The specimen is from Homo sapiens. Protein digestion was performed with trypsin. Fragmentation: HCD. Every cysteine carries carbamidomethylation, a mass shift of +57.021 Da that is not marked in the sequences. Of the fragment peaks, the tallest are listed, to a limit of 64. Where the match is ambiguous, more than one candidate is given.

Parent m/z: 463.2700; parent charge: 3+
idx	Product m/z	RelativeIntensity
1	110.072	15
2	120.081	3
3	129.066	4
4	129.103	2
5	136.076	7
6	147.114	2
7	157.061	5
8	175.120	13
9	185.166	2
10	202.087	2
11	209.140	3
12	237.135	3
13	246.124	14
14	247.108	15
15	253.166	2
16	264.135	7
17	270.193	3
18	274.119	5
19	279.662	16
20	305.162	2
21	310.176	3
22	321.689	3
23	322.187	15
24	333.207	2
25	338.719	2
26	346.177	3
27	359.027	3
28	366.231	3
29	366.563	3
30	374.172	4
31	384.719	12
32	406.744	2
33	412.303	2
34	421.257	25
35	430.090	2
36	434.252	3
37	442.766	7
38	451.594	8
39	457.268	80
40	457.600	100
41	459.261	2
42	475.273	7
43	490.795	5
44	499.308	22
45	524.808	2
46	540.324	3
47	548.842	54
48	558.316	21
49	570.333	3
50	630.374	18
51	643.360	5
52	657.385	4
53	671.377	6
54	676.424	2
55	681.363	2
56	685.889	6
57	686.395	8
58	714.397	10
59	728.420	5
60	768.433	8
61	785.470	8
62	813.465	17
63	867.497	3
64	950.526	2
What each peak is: 175.120 (y1+ +R), 322.187 (y2+ +F), 421.257 (y3+ +V), 558.316 (y4+ +H), 279.662 (y4++), 657.385 (y5+ +V), 728.420 (y6+ +A), 442.766 (y7++ +R), 499.308 (y8++ +I), 333.207 (y8+++), 548.842 (y9++ +V), 366.231 (y9+++), 630.374 (y10++ +Y), 305.162 (y2-NH3+), 867.497 (y7-NH3+), 434.252 (y7-NH3++), 490.795 (y8-NH3++), 540.324 (y9-NH3++), 274.119 (b2-H2O+), 374.172 (b3-NH3+), 643.360 (b5-NH3+), 321.689 (b5-H2O++), 714.397 (b6-NH3+), 813.465 (b7-NH3+), 406.744 (b7-H2O++), 950.526 (b8-NH3+), 475.273 (b8-H2O++), 524.808 (b9-H2O++), 264.135 (a2+), 457.268 (p-H2O+++), 457.600 (p-NH3+++), 209.140 (VH-CO internal), 237.135 (VH internal), 270.193 (IR internal), 110.072 (imm(H)), 120.081 (imm(F)), 136.076 (imm(Y)), 366.563 (y9+++ 13C)
Peptide call: QYVIRAVHVFR 99%
Modifications: none | Elemental formula: C65H102N20O14 | Error: -0.2 ppm | Explained intensity: 80% | Precursor neutral mass: 1386.788 Da